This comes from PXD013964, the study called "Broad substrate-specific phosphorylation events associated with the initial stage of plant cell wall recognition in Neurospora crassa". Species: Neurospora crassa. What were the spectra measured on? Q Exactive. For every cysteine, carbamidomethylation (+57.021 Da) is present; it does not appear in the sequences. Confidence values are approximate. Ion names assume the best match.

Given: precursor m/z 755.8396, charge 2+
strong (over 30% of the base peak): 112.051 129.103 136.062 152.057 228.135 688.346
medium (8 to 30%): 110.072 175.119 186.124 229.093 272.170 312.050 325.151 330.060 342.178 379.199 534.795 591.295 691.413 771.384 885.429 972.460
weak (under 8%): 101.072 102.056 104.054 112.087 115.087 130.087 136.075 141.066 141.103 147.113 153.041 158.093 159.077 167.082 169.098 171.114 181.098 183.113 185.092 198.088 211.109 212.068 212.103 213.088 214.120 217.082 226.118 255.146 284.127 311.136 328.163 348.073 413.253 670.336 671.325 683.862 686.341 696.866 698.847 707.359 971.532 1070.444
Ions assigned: 175.119 is y1 | 591.295 is y5 | 688.346 is y6 | 1070.444 is y9 | 228.135 is b2 | 342.178 is b3 | 158.093 is y1-NH3 | 670.336 is y6-H2O | 671.325 is y6-NH3 | 771.384 is y7-H3PO4 | 885.429 is y8-H3PO4 | 972.460 is y9-H3PO4 | 211.109 is b2-NH3 | 325.151 is b3-NH3 | 328.163 is internal NNV | 104.054 is immonium M | 112.087 is immonium R-NH3
Sequences that fit: {"INNVSNT(+79.97)PPSTMR": "95%"}
PTMs: phosphorylation on T7
Molecular formula: C58H100N19O24PS
Share of listed intensity explained: 35%